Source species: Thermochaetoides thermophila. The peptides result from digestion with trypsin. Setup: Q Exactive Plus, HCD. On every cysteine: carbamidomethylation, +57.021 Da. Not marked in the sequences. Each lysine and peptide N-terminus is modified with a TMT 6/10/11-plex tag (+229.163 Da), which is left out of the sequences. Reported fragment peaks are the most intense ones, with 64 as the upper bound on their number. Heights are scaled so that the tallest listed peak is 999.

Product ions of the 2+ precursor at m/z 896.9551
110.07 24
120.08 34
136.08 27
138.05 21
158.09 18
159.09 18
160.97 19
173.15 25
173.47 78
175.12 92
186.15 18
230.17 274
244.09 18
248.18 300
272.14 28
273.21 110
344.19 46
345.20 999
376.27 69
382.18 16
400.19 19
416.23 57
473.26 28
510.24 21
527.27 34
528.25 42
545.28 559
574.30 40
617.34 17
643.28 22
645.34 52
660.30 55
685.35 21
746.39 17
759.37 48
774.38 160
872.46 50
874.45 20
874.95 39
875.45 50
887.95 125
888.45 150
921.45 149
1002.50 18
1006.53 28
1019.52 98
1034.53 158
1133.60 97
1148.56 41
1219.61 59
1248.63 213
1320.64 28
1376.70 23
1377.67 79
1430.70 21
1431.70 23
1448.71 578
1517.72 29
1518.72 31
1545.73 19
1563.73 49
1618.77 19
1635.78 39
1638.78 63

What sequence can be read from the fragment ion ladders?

Precursor m/z 896.9551, charge 2+, neutral mass 1791.896 Da.

y series (read from the C-terminus; start 19.018, water plus a proton):
y1 175.12: +156.10 = R
y ion 545.28: +370.16 = residues not identified by this step
y ion 660.30: +115.02 = D
y ion 759.37: +99.07 = V
y ion 872.46: +113.09 = L/I
y ion 1019.52: +147.06 = F
y ion 1148.56: +129.04 = E
y ion 1219.61: +71.05 = A
y ion 1320.64: +101.03 = T
y ion 1377.67: +57.03 = G
y ion 1448.71: +71.04 = A
Whole peptide (MH+) minus the last y ion: 344.19 = a mass that would fit D, after taking off the terminal +229.16

b ions read from the N-terminal end; the starting point is a proton (1.007):
b1 345.20: +344.19 = a mass that would fit D, after taking off the terminal +229.16
b2 416.23: +71.03 = A
b3 473.26: +57.03 = G
b4 574.30: +101.04 = T
b5 645.34: +71.04 = A
b6 774.38: +129.04 = E
b7 921.45: +147.07 = F
b8 1034.53: +113.08 = L/I
b9 1133.60: +99.07 = V
b10 1248.63: +115.03 = D
b11 1376.70: +128.07 = Q
(MH+ - H2O) less the final b ion: 398.19 = residues not identified by this step

Given the precursor mass, the b ion at 1376.70 and the y ion at 175.12 break bonds that are 242.09 apart: a gap consistent with N + Q

So far the sequence reads [gap 344.19]AGTAEFLVDQ[gap 242.09]R, with masses in place of the unread parts. L stands for leucine or isoleucine, which have the same mass.

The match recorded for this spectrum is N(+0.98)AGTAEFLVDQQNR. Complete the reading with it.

344.19: (+229.16)-N(+0.98), 344.190 by calculation
242.09: QN, 242.102 by calculation
Calculated mass 1791.895 Da; observed 1791.896 Da.

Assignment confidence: near certain
Ion assignments: 120.08: imm F; 158.09: y1-NH3; 175.12: y1; 230.17: tag ion; 244.09: int(DQ); 272.14: y2-NH3; 345.20: b1; 400.19: y3-NH3; 416.23: b2; 473.26: b3; 527.27: y4-H2O; 528.25: y4-NH3; 545.28: y4; 574.30: b4; 617.34: a5; 643.28: y5-NH3; 645.34: b5; 660.30: y5; 746.39: a6; 759.37: y6; 774.38: b6; 872.46: y7; 887.95: prec-H2O^2+; 888.45: prec-NH3^2+; 921.45: b7; 1002.50: y8-NH3; 1006.53: a8; 1019.52: y8; 1034.53: b8; 1133.60: b9; 1148.56: y9; 1219.61: y10; 1248.63: b10; 1320.64: y11; 1376.70: b11; 1377.67: y12; 1430.70: y13-H2O; 1431.70: y13-NH3; 1448.71: y13